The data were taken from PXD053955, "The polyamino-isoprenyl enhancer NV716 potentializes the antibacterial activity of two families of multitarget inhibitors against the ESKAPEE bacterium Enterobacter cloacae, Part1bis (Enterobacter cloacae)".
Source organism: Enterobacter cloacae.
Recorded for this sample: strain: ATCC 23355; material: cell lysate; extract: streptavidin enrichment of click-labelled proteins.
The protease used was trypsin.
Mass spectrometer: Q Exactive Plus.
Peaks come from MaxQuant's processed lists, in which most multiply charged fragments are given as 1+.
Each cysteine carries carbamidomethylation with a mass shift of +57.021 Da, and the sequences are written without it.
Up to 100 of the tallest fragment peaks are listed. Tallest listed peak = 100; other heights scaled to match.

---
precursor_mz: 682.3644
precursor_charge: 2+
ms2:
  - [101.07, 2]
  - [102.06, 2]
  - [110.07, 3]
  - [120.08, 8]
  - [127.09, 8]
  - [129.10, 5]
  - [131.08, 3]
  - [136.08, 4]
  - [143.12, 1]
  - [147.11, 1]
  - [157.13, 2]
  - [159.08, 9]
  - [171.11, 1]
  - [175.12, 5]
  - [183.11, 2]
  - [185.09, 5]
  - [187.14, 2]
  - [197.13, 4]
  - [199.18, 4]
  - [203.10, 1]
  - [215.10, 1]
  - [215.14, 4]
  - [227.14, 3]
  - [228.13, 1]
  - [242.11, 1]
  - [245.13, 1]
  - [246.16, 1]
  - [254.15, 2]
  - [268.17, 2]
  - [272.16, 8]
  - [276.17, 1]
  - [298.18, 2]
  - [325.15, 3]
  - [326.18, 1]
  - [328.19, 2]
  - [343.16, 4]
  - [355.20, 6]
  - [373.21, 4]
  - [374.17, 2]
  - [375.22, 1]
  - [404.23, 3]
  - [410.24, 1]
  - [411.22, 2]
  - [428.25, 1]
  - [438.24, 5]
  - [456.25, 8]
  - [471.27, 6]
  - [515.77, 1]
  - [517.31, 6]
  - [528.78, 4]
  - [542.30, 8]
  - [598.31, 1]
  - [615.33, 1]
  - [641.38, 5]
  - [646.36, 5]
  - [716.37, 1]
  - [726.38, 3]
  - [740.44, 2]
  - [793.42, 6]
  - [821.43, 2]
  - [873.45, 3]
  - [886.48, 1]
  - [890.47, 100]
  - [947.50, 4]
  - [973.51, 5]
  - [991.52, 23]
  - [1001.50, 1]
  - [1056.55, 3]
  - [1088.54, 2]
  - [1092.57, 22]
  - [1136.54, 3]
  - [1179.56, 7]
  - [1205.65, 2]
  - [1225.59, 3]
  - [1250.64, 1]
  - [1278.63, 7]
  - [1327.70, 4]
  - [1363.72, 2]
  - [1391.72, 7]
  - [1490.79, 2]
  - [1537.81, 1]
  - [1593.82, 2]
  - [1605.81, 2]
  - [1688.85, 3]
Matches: {"SALTTPFEIQTR": "almost certain"}
Chemical formula: C60H98N16O20
Calculated mass: 1362.7143 Da
Precursor error: -0.1 ppm
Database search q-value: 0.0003
Observed mass: 1362.714 Da
Order not shown by the fragments: S1-A2
Labelled peaks: 175.12 is y1 +R, 276.17 is y2 +T, 404.23 is y3 +Q, 517.31 is y4 +I, 646.36 is y5 +E, 793.42 is y6 +F, 890.47 is y7 +P, 991.52 is y8 +T, 1092.57 is y9 +T, 1205.65 is y10 +L, 159.08 is b2 +SA, 272.16 is b3 +L, 373.21 is b4 +T, 873.45 is y7-NH3, 973.51 is y8-H2O, 254.15 is b3-H2O, 355.20 is b4-H2O, 456.25 is b5-H2O, 131.08 is a2, 1363.72 is precursor, 185.09 is internal-TT-H2O, 187.14 is internal-LT-CO, 197.13 is internal-LT-H2O, 203.10 is internal-TT, 215.14 is internal-LT, 245.13 is internal-PF, 374.17 is internal-PFE, 716.37 is internal-PFEIQT, 101.07 is imm(Q), 102.06 is imm(E), 120.08 is imm(F)